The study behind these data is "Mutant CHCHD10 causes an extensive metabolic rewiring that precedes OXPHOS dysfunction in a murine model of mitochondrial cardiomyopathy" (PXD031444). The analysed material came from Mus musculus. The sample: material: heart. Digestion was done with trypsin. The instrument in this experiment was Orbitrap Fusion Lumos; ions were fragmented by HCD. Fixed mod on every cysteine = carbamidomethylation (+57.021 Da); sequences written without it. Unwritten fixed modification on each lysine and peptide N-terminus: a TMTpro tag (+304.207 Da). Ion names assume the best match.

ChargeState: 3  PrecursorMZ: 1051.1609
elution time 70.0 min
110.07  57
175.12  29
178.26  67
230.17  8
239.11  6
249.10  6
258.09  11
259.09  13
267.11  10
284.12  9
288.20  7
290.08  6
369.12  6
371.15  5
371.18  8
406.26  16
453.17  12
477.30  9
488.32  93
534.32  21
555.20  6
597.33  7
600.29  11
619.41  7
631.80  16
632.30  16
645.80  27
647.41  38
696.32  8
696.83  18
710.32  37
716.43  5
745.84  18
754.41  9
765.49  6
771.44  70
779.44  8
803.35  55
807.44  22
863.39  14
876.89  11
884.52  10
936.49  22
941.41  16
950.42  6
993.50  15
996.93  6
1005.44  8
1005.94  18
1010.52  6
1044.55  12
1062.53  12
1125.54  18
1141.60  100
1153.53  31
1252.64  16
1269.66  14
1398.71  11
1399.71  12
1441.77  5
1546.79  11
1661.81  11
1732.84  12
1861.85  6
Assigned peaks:
110.07 → imm H
175.12 → y1
239.11 → int HE-CO
249.10 → int HE-H2O
258.09 → int PC
267.11 → int HE
284.12 → int PAD
288.20 → y2
290.08 → int CE
371.18 → int PCL
406.26 → b1
453.17 → int HEAD
477.30 → b2
488.32 → y4
534.32 → b3
597.33 → int PADSLL
619.41 → a4
645.80 → b9^2+
647.41 → b4
710.32 → b10^2+
745.84 → b11^2+
754.41 → y7-NH3
771.44 → y7
779.44 → a5
803.35 → b12^2+
807.44 → b5
876.89 → b13^2+
884.52 → y8
936.49 → b6
941.41 → b14^2+
993.50 → b7
996.93 → b15-NH3^2+
1005.44 → b15^2+
1005.94 → b15^2+ isotope
1044.55 → y9
1125.54 → a8
1141.60 → y10
1153.53 → b8
1252.64 → y11-NH3
1269.66 → y11
1398.71 → y12
1399.71 → y12 isotope
Candidate: TAGLCEGCHEADFEQPCLPADSLLR as its M+1 isotope 90%
Mods: only the fixed ones; Molecular formula: C126[13C]7H209N35[15N]2O45S3; Share of listed intensity explained: 77%; From protein: Ubiquitin carboxyl-terminal hydrolase 10 (Usp10, P52479); Position in protein: 235-259; Order taken from the database: P19-D21, S22-L23